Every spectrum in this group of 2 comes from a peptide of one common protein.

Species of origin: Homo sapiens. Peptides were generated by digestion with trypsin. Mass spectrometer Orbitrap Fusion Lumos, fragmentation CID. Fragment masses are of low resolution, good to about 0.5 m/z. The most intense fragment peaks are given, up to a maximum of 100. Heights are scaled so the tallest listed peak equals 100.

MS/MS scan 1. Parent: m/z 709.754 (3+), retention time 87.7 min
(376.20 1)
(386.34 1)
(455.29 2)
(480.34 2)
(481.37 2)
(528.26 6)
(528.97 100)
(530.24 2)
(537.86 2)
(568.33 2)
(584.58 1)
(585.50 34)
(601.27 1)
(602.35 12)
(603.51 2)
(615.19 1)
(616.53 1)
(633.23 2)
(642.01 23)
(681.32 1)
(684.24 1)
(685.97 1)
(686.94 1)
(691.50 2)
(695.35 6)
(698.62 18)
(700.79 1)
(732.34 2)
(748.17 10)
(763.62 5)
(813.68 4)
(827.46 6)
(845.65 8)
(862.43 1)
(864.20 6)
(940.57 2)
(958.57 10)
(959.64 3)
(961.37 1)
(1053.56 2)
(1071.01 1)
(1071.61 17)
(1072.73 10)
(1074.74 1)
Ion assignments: y5^2 (528.97), y3 (602.35), y3 13C (603.51), b6 (633.23), y7^2 (642.01), y8^2 (698.62), b7 (732.34), y9^2 (748.17), b12^2 (763.62), y10^2 (813.68), b8-H2O (827.46), y11^2 (864.20), b9 (958.57), b10-H2O (1053.56), b10 (1071.61), b10 13C (1072.73)
Peptide call: GDDITMVLILPK(tmt)PEK(tmt) - 0.99

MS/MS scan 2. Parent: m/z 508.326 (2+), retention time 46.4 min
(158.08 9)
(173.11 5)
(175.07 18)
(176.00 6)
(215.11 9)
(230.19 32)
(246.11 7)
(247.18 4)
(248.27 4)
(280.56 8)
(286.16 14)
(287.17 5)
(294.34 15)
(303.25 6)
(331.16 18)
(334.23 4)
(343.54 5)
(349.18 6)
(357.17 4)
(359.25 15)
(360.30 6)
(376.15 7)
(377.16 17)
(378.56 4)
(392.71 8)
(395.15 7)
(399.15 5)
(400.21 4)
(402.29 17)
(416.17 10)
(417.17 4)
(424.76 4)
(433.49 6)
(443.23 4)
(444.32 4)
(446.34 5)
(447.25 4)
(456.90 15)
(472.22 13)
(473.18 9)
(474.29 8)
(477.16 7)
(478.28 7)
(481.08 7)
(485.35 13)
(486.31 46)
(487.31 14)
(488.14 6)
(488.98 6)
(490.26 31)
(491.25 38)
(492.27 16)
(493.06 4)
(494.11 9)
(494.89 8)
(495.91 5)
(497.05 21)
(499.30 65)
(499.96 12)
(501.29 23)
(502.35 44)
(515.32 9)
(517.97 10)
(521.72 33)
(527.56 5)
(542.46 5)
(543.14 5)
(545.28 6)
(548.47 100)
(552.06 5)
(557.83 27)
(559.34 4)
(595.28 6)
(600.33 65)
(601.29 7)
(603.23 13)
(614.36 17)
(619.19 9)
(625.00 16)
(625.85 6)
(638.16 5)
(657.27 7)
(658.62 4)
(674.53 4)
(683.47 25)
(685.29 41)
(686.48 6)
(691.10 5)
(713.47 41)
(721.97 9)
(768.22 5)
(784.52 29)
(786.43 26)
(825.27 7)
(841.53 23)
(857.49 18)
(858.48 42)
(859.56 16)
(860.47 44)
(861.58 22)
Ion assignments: y1-NH3 (158.08), y1 (175.07), y2-NH3 (215.11), y3-NH3 (286.16), b1 (331.16), y4-NH3 (399.15), b2 (402.29), y4 (416.17), prec-H2O^2 (499.30), b3 (501.29), y5 (515.32), b4 (600.33), b4 13C (601.29), y6 (614.36), y7 (685.29), y7 13C (686.48), b5 (713.47), b6 (784.52), b7 (841.53)
Peptide call: (tmt)-TAVVIAGR - 0.99

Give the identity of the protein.
Antithrombin-III (SERPINC1, P01008).

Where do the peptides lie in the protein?
GDDITMVLILPKPEK (308-322), TAVVIAGR (418-425).

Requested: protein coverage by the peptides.
5% (23 of 464 residues).